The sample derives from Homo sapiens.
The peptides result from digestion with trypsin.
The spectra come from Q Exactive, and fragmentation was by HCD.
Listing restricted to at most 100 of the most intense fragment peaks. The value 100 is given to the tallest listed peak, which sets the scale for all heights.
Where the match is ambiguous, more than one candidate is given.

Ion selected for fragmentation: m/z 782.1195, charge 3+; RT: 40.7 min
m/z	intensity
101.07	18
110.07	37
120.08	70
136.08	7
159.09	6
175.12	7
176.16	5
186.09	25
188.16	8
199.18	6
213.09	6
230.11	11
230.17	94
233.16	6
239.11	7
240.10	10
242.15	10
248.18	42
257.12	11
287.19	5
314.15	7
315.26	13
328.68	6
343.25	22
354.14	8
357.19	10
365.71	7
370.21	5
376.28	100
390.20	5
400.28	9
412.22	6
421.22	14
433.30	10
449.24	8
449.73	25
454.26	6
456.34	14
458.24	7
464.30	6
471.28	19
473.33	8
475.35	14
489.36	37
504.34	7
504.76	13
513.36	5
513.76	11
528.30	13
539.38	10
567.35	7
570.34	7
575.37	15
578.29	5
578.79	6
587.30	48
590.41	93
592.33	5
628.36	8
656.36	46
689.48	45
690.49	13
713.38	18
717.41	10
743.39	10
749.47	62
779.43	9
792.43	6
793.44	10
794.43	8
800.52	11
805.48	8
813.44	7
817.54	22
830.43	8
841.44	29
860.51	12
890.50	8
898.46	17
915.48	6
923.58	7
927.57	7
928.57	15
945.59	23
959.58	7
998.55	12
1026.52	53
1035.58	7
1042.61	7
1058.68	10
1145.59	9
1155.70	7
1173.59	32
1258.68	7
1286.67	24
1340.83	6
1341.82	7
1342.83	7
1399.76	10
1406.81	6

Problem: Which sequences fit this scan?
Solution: (tmt)-GPSGQGQGQFLIQQVTLK(tmt) - 99%

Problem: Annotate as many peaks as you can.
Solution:
* 376.28 = y1+
* 489.36 = y2+
* 590.41 = y3+
* 689.48 = y4+
* 817.54 = y5+
* 945.59 = y6+
* 1058.68 = y7+
* 287.19 = b1+
* 471.28 = b3+
* 528.30 = b4+
* 656.36 = b5+
* 713.38 = b6+
* 841.44 = b7+
* 898.46 = b8+
* 1026.52 = b9+
* 1173.59 = b10+
* 1286.67 = b11+
* 1399.76 = b12+
* 928.57 = y6-NH3+
* 464.30 = y6-H2O++
* 628.36 = a5+
* 813.44 = a7+
* 1145.59 = a10+
* 1258.68 = a11+
* 186.09 = GQ internal
* 242.15 = IQ internal
* 257.12 = QQ internal
* 314.15 = QGQ internal
* 370.21 = IQQ internal
* 101.07 = imm Q
* 120.08 = imm F
* 230.17 = tag ion